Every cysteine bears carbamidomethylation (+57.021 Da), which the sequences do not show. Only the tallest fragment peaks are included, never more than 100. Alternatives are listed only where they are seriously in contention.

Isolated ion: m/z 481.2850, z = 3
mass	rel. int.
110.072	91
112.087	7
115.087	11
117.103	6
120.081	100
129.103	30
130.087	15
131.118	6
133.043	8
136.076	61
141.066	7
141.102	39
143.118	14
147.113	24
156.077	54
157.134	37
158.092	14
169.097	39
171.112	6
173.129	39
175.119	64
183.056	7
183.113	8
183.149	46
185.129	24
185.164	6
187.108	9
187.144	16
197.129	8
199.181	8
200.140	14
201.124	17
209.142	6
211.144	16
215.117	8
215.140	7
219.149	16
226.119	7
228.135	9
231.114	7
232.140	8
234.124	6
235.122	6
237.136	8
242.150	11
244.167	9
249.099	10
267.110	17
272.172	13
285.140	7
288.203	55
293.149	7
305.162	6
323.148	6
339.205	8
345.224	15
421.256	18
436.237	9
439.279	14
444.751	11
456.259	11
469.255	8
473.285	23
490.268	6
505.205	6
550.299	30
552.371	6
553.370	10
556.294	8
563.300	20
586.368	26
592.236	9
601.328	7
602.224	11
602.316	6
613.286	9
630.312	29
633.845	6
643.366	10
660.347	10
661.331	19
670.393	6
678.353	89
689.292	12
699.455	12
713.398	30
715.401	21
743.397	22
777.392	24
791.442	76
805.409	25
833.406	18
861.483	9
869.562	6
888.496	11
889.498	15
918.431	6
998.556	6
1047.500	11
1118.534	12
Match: ANHLHGLLLQLGR
Estimated probability: 99%
Modifications: none | Precursor error: +1.3 ppm | Share of listed intensity explained: 21% | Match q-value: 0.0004 | Protein match: tRNA (32-2'-O)-methyltransferase regulator THADA (LOC118267903, A0A9R0DP01)
Fragment ions: imm H (110.072), y1 (175.119), b6 (630.312), y5 (586.368), y4 (473.285), b7 (743.397), a7 (715.401), y3 (345.224), a2 (158.092), y6 (699.455), y4-NH3 (456.259), b4 (436.237), b6-NH3 (613.286), y2 (232.140), y2-NH3 (215.117), imm R-NH3 (112.087), y8 (869.562), a6 (602.316), b3 (323.148)

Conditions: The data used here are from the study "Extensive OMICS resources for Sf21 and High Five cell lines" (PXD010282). Species listed for the study: Spodoptera frugiperda and Trichoplusia ni. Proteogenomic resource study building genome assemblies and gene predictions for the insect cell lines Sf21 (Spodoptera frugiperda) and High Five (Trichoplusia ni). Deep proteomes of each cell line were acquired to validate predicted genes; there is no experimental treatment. Sample conditions: strain: Sf21; material: cells; extract: tryptic peptides, high pH reversed-phase prefractionated; method: MaxQuant Andromeda peak list, HCD FTMS. Protein digestion was performed with trypsin. The peak lists were processed by MaxQuant, which moves fragments of known charge to their 1+ m/z.